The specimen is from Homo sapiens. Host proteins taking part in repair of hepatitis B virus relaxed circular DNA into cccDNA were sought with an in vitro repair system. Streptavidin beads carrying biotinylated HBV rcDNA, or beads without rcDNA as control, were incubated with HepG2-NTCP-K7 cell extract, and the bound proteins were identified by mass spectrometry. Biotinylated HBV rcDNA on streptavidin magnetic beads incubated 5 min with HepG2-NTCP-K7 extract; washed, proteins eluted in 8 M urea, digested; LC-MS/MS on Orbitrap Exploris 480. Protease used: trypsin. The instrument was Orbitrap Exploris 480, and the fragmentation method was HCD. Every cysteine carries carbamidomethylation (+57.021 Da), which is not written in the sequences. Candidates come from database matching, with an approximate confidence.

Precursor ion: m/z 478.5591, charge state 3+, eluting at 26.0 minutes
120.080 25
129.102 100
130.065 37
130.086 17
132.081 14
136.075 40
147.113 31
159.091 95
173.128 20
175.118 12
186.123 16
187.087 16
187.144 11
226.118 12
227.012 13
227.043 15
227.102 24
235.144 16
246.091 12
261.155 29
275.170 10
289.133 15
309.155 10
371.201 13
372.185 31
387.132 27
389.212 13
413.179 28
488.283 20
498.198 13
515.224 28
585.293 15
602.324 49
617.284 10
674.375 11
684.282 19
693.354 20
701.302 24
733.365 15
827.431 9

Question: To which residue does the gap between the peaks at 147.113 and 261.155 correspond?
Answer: The gap equals 114.042 and corresponds to asparagine (N), which has a residue mass of 114.043.

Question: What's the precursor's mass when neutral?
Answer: In daltons, 1432.655, from (m/z − 1.00728) × 3.

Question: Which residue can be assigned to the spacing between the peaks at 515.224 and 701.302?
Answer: The step is 186.078; tryptophan (W) has residue mass 186.079 and matches it.

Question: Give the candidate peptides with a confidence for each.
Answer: KCPEWMNVQNK
Probability correct: 99%
Alternatives: nothing close

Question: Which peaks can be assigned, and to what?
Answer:
129.10  y1-H2O
159.09  immonium W
602.32  y5
372.19  y3-NH3
147.11  y1
261.16  y2
515.22  b4
413.18  PEW internal
387.13  CPE internal
227.10  PE internal
701.30  b5
488.28  y4
684.28  b5-NH3
130.09  y1-NH3
289.13  b2
585.29  y5-NH3
733.37  y6
389.21  y3
371.20  y3-H2O
498.20  b4-NH3
246.09  MN internal